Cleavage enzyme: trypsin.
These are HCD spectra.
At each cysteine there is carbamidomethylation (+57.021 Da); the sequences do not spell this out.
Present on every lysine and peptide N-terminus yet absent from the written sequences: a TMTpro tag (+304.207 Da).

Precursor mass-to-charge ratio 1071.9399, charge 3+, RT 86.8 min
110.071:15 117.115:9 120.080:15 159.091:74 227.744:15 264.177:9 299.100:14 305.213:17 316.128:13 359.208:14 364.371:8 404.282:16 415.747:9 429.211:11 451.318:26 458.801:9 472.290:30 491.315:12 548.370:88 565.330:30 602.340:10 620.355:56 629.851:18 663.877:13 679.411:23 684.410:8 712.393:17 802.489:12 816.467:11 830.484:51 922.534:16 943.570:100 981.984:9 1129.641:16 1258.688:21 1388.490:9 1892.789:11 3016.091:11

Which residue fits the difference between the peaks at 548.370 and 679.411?
The difference is 131.041, which corresponds to methionine (M), residue mass 131.040.

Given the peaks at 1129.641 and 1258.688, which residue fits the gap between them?
Taking the difference yields 129.047, in agreement with glutamate (E), residue mass 129.043.

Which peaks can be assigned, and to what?
451.318 -> y1 +K, 548.370 -> y2 +P, 679.411 -> y3 +M, 816.467 -> y4 +H, 663.877 -> y9^2, 404.282 -> b1 +V, 491.315 -> b2 +S, 620.355 -> b3 +E, 830.484 -> b5 +PL, 943.570 -> b6 +L, 1129.641 -> b7 +W, 1258.688 -> b8 +E, 602.340 -> b3-H2O, 316.128 -> internal WE, 429.211 -> internal LWE, 110.071 -> imm(H), 120.080 -> imm(F), 159.091 -> imm(W), 305.213 -> tag ion

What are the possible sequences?
VSEPLLWELFLQAGPVVNTHMPK
Confidence: firm, 99%

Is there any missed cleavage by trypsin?
None.

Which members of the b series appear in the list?
b1, b2, b3, b5, b6, b7 and b8.